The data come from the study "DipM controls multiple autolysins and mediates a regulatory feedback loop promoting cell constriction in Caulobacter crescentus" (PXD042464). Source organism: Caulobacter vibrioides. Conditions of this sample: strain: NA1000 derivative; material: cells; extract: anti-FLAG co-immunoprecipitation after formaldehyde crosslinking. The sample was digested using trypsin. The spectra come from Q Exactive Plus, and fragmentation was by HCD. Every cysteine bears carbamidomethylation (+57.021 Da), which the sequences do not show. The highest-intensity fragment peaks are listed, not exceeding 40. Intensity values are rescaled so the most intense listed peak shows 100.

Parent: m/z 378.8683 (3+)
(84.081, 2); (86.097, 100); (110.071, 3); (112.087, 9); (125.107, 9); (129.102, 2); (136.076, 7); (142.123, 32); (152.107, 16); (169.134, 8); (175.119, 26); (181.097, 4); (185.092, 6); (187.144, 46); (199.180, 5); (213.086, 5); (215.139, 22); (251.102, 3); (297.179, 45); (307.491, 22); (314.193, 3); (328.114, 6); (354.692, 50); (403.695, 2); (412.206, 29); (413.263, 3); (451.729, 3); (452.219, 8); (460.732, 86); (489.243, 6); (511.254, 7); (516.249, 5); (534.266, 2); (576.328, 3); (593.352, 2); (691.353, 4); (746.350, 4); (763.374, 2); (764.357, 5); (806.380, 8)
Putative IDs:
1) LTPDDYVRR (confidence 99%)
Chemical formula: C49H79N15O16
Theoretical neutral mass: 1133.5829 Da
Matched intensity: 83%
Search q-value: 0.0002
Source protein: Soluble lytic murein transglycosylase SdpA (sdpA, A0A0H3C7P1)
Measured neutral mass: 1133.583 Da
Specificity: one end was not made by the enzyme
Fragment ions:
(84.081, 2) (?); (86.097, 100) (immonium L/I); (110.071, 3) (?); (112.087, 9) (immonium R-NH3); (125.107, 9) (?); (129.102, 2) (?); (136.076, 7) (immonium Y); (142.123, 32) (?); (152.107, 16) (?); (169.134, 8) (?); (175.119, 26) (y1); (181.097, 4) (?); (185.092, 6) (int PD-CO); (187.144, 46) (a2); (199.180, 5) (?); (213.086, 5) (int PD); (215.139, 22) (b2); (251.102, 3) (?); (297.179, 45) (y4²⁺); (307.491, 22) (y7³⁺); (314.193, 3) (y2-NH3); (328.114, 6) (int PDD); (354.692, 50) (y5²⁺); (403.695, 2) (y6-NH3²⁺); (412.206, 29) (y6²⁺); (413.263, 3) (y3-NH3); (451.729, 3) (y7-H2O²⁺); (452.219, 8) (y7-NH3²⁺); (460.732, 86) (y7²⁺); (489.243, 6) (?); (511.254, 7) (y8²⁺); (516.249, 5) (?); (534.266, 2) (int DYVR); (576.328, 3) (y4-NH3); (593.352, 2) (y4); (691.353, 4) (y5-NH3); (746.350, 4) (int PDDYVR); (763.374, 2) (?); (764.357, 5) (?); (806.380, 8) (y6-NH3)